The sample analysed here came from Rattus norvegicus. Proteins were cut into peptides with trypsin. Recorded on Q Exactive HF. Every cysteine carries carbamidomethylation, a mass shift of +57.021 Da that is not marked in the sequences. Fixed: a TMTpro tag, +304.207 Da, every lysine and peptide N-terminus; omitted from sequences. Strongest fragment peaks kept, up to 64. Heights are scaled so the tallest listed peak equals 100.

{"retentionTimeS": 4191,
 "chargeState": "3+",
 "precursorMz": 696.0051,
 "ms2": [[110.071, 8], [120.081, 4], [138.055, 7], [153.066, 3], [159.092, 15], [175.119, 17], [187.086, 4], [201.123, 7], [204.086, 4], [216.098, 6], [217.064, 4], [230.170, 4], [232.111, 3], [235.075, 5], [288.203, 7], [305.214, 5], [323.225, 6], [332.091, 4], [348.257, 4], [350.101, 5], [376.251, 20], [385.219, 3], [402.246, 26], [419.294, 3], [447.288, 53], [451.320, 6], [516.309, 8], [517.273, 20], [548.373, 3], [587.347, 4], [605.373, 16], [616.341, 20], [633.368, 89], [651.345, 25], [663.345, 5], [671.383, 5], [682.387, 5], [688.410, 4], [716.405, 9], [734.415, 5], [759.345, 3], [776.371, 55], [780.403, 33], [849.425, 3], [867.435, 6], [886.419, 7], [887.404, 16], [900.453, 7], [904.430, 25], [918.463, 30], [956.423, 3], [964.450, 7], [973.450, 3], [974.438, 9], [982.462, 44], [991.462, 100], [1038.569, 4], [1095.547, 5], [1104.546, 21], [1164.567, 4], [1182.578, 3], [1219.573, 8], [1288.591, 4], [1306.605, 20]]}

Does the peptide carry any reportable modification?
Yes, the peptide has oxidation on M4.

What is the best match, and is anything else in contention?
AAWM[+15.9949]SDISQCVDNIR
Assignment confidence: confident

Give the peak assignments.
y8 (991.462), b3 (633.368), y6 (776.371), b2 (447.288), b6 (982.462), b4 (780.403), b6-CH4SO (918.463), y3 (402.246), y7 (904.430), y9 (1104.546), y4 (517.273), y5 (616.341), b1 (376.251), y11 (1306.605), y1 (175.119), a3 (605.373), y7-NH3 (887.404), immonium W (159.092), b4-CH4SO (716.405), y8-NH3 (974.438), y10 (1219.573), y7-H2O (886.419), b6-H2O (964.450), IS internal (201.123), y2 (288.203), b5 (867.435), SQ internal (216.098), b7 (1095.547), M[+15.9949]SD internal (350.101), whole tag (305.214), M[+15.9949]S internal (235.075), y11-H2O (1288.591), M[+15.9949]S-H2O internal (217.064), a1 (348.257), M[+15.9949]SD-H2O internal (332.091), b8-H2O (1164.567), y3-NH3 (385.219), y8-H2O (973.450), b5-H2O (849.425), a2 (419.294), b8 (1182.578), y6-NH3 (759.345)

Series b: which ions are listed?
b1, b2, b3, b4, b5, b6, b7 and b8.

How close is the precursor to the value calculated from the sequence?
The m/z should be 696.0054 in theory, so the error is -0.4 ppm.

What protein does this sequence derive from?
Ras-specific guanine nucleotide-releasing factor 2 (Rasgrf2, Q99JE4), residues 577 to 591 (not unique: other genes encoding it, 1).